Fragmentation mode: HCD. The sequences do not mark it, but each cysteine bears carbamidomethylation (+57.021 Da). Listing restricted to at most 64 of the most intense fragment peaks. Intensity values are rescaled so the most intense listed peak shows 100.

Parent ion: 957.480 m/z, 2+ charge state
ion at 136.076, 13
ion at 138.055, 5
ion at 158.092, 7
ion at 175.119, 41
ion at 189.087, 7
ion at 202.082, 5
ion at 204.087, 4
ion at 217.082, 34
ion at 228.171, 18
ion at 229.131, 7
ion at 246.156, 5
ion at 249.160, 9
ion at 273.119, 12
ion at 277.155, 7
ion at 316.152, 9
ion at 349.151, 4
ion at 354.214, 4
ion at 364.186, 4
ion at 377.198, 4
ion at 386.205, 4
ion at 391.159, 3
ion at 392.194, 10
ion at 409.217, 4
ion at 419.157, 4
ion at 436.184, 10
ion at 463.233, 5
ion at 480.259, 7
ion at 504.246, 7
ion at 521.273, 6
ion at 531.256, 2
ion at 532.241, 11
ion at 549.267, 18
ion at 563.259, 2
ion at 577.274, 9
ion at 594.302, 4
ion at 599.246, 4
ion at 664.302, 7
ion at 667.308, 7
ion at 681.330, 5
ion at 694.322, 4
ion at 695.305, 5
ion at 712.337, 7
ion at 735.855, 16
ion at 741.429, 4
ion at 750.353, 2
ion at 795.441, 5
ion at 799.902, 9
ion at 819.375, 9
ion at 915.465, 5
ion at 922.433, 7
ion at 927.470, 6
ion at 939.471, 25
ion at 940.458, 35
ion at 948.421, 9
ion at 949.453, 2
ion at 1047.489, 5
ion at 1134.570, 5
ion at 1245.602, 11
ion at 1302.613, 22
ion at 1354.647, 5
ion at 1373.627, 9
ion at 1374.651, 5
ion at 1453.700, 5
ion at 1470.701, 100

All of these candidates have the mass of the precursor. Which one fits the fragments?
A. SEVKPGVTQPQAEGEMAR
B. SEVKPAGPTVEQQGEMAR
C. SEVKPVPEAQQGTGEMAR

Answer: B

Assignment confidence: 0.99
Peak annotations: 1470.70 y14, 175.12 y1, 217.08 b2, 1302.61 y12, 228.17 internal VK, 735.86 y14²⁺, 1245.60 y11, 948.42 y8, 316.15 b3, 819.38 y7, 799.90 y15²⁺, 158.09 y1-NH3, 229.13 y2-NH3, 189.09 a2, 246.16 y2, 1047.49 y9, 354.21 internal KPAG, 377.20 y3, 563.26 y5